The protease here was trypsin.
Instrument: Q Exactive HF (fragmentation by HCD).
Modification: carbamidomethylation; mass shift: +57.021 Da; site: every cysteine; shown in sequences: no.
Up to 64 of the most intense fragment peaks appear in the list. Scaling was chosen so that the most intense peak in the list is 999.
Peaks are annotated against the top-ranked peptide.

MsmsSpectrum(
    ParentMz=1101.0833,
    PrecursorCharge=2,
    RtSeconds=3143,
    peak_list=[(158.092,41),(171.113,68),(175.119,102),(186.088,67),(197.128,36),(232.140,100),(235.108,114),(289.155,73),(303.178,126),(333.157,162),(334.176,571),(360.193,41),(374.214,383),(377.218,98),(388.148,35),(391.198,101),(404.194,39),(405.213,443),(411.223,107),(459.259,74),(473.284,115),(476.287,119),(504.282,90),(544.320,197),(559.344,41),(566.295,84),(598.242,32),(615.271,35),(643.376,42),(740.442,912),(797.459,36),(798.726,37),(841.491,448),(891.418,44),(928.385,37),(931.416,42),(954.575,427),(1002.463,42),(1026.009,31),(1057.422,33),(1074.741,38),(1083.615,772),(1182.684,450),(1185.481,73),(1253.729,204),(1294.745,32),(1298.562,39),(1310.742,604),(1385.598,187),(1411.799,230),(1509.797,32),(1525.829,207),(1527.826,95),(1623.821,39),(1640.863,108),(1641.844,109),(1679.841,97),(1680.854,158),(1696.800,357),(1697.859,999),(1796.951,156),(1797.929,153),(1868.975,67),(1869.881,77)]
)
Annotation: 158.092 is y1-NH3; 171.113 is b2; 175.119 is y1; 197.128 is PV internal; 232.140 is y2; 235.108 is YA internal; 303.178 is y3; 334.176 is b3; 374.214 is y4; 377.218 is a4; 388.148 is GDNT internal; 391.198 is YAVG internal; 405.213 is b4; 473.284 is y5; 476.287 is a5; 504.282 is b5; 544.320 is y6; 740.442 is y8; 841.491 is y9; 891.418 is b9; 931.416 is b10-NH3; 954.575 is y10; 1083.615 is y11; 1182.684 is y12; 1253.729 is y13; 1310.742 is y14; 1411.799 is y15; 1525.829 is y16; 1623.821 is y17-NH3; 1640.863 is y17; 1680.854 is y18-NH3; 1796.951 is y19
Potential peptides:
1. GIYAVGDNTGAVELTPVAVAAGR	almost certain, 99%
Modified residues: none
Elemental formula: C96H157N27O32
Calculated mass: 2200.1488 Da
Precursor mass error: +1.5 ppm
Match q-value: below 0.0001